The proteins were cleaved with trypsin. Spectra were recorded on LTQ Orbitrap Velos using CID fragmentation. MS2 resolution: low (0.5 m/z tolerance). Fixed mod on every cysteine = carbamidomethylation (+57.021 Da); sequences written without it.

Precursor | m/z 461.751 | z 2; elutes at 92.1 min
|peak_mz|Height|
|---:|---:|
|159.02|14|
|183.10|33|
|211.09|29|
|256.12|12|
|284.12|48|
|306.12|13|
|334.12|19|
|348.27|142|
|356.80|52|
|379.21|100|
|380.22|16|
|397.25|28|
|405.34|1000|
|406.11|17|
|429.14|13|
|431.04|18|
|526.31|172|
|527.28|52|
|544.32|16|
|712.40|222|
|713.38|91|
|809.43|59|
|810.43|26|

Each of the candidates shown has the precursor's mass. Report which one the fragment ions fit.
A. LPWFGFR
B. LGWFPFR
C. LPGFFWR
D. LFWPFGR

Option A, LPWFGFR. The b and y ion matches total 9 for A, 4 for B, 5 for C and 4 for D.

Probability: 99%
Ions assigned:
a2	183.10
b2	211.09
y5(2+)	356.80
y3 or b3-18	379.21
b3	397.25
y6(2+)	405.34
y4	526.31
y4+i	527.28
b4	544.32
y5	712.40
y5+i	713.38
y6	809.43
y6+i	810.43